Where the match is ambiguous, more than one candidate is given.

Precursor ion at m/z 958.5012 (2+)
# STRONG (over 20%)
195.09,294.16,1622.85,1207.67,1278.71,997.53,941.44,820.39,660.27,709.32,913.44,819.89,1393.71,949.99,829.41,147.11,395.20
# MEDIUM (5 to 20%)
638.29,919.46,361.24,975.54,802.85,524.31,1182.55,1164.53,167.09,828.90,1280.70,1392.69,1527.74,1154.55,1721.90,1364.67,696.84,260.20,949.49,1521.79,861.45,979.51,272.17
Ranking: no confident match
Measured neutral mass: 1914.988 Da

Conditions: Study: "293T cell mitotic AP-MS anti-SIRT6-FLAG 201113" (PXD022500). The sample was obtained from Homo sapiens. Experimental condition: strain: HEK293T; material: cells; treatment: paclitaxel (mitotic arrest); time: mitosis; medium: DMEM with 10% fetal bovine serum; extract: anti-FLAG immunoprecipitation, in-gel digest. Peptides were produced with trypsin as the protease. Recorded with HCD fragmentation (instrument: Q Exactive HF).